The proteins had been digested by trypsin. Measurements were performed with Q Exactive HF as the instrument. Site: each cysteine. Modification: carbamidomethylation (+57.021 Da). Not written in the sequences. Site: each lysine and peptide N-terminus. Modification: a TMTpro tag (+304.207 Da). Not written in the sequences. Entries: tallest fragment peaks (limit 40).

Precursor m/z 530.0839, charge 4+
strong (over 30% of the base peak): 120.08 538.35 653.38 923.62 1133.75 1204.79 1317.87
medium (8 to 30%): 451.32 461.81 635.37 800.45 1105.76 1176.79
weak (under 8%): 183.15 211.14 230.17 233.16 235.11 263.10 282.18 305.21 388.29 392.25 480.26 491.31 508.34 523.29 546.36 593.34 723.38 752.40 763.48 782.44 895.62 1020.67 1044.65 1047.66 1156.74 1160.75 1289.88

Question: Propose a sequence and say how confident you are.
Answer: SVKPLALFDSK
Est. probability: 0.99

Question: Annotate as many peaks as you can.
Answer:
  120.08 imm F
  183.15 internal PL-28
  211.14 internal PL
  235.11 internal FD-28
  263.10 internal FD
  282.18 internal PLA
  305.21 intact tag
  392.25 b(1)
  451.32 y(1)
  491.31 b(2)
  538.35 y(2)
  635.37 y(3)-18
  653.38 y(3)
  782.44 y(4)-18
  800.45 y(4)
  895.62 a(3)
  923.62 b(3)
  1020.67 b(4)
  1105.76 a(5)
  1133.75 b(5)
  1176.79 a(6)
  1204.79 b(6)
  1289.88 a(7)
  1317.87 b(7)

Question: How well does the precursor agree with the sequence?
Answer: The m/z calculates to 530.0842, so the error is -0.6 ppm.